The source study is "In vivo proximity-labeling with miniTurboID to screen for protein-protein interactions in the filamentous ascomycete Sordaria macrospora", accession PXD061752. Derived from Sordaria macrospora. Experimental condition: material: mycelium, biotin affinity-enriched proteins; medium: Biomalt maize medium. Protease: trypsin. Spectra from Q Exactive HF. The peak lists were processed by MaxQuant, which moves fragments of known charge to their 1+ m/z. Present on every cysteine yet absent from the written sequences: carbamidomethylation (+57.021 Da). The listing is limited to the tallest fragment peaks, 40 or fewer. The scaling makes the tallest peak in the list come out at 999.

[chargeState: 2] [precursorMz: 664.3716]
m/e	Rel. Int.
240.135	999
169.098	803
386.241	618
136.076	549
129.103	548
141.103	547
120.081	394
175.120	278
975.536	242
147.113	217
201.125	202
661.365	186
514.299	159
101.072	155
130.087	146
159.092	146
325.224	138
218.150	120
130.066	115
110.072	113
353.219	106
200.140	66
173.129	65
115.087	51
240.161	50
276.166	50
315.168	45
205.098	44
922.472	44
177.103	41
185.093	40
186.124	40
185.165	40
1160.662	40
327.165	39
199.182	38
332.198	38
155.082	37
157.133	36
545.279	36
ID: PAALSNLFGAPAAK (firm, 99%)
Chemical formula: C61H98N16O17
Calculated monoisotopic mass: 1326.7296 Da
Explained intensity: 74%
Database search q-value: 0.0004
Source protein: RanBD1 domain-containing protein (SMACR_06564, A0A8S8ZUH4)
Residues: 632-645
Protein's organism: Sordaria macrospora
Identified fragments: 120.08 [Imm-F], 129.10 [y1-H2O], 130.09 [y1-NH3], 141.10 [a2], 147.11 [y1], 169.10 [b2], 177.10 [int(FG-CO)], 200.14 [y2-H2O], 201.13 [y2-NH3], 205.10 [int(FG)], 218.15 [y2], 240.14 [b3], 315.17 [int(LSN)], 325.22 [a4], 353.22 [b4], 386.24 [y4], 514.30 [y6], 661.37 [y7], 975.54 [y10]